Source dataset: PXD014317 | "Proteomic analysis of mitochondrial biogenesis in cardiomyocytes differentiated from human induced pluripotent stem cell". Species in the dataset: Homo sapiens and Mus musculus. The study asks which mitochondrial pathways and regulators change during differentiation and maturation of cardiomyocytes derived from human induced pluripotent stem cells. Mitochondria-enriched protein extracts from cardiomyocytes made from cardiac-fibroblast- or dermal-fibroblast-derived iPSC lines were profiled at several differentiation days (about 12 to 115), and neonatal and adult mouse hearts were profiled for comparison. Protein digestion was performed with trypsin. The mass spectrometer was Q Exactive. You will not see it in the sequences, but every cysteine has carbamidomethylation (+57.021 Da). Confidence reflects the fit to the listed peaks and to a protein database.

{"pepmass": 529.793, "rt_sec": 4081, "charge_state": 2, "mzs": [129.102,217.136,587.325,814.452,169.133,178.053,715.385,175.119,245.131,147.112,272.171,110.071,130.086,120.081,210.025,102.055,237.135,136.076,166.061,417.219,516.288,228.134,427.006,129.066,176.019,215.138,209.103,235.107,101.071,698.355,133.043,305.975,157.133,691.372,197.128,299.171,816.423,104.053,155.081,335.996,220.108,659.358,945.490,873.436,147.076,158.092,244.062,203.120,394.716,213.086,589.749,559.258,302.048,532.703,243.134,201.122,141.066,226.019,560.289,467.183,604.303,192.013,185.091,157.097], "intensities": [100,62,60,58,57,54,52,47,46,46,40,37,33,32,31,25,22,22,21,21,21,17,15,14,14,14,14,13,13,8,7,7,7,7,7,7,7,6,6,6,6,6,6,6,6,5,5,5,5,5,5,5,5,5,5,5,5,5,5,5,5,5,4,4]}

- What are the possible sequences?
  LMVQAVNQR
Confidence: firm, 99%

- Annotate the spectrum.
  m/z 217.136: a2
m/z 587.325: y5
m/z 814.452: y7
m/z 715.385: y6
m/z 175.119: y1
m/z 245.131: b2
m/z 417.219: y3
m/z 516.288: y4
m/z 101.071: immonium Q
m/z 698.355: y6-NH3
m/z 299.171: int. VQA
m/z 104.053: immonium M
m/z 945.490: y8
m/z 158.092: y1-NH3

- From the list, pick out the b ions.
  b2.

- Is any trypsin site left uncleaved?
  No.

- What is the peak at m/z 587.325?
  The peak at m/z 587.325 comes from y5, that is, the last 5 residues (AVNQR), charge 1+.

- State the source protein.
  Palladin (PALLD, Q8WX93, Homo sapiens), residues 1090 to 1098; number of other genes with the same peptide: 2.